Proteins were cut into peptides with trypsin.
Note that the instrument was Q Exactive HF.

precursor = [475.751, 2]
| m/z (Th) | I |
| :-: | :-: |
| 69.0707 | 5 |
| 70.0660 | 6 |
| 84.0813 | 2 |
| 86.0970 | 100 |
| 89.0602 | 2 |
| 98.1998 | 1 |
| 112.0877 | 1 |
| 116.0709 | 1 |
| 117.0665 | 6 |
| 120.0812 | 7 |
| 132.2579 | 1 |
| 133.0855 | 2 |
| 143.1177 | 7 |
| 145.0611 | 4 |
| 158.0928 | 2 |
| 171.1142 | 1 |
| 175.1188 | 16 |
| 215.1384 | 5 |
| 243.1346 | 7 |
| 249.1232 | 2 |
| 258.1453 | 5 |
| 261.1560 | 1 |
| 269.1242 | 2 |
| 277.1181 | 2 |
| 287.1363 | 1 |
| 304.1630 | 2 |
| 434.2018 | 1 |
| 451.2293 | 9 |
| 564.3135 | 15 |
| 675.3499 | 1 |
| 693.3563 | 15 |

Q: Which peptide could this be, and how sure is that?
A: SGIELFER [near certain]

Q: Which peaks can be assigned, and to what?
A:
y(1)	175.1188
y(2)	304.1630
y(3)	451.2293
y(4)	564.3135
y(5)	693.3563
b(2)	145.0611
b(3)	258.1453
y(1)-NH3	158.0928
y(2)-NH3	287.1363
y(3)-NH3	434.2018
y(5)-H2O	675.3499
a(2)	117.0665
int. GI-CO	143.1177
int. GI	171.1142
int. IE-CO	215.1384
int. IE	243.1346
int. FE-CO	249.1232
int. FE	277.1181
imm L/I	86.0970
imm R-NH3	112.0877
imm F	120.0812

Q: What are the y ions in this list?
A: y1, y2, y3, y4 and y5.